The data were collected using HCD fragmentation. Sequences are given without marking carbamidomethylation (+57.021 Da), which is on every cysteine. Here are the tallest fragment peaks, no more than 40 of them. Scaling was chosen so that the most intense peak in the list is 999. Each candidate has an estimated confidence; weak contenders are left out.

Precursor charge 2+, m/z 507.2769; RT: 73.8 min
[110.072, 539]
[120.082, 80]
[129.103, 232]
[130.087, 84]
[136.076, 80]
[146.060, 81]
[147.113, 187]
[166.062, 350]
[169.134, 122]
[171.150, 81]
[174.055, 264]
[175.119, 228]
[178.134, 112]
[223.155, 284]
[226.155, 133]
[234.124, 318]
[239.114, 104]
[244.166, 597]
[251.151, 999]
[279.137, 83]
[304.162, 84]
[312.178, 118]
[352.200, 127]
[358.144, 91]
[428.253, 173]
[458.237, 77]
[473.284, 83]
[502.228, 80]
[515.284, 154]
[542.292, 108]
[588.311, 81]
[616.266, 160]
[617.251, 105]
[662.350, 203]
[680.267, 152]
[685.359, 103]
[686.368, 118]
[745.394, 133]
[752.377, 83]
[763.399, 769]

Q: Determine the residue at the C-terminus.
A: Residue: lysine (K).

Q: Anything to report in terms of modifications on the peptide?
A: Nope.

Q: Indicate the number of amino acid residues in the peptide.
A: Number of residues: 9.

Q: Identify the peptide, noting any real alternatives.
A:
- LHTFSPSPK (high)

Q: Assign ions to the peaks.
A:
imm H	110.072
imm F	120.082
y1-H2O	129.103
y1-NH3	130.087
y1	147.113
a2	223.155
y2-H2O	226.155
HT internal	239.114
y2	244.166
b2	251.151
b3	352.200
y4	428.253
y5	515.284
y6	662.350
y7-H2O	745.394
b7-H2O	752.377
y7	763.399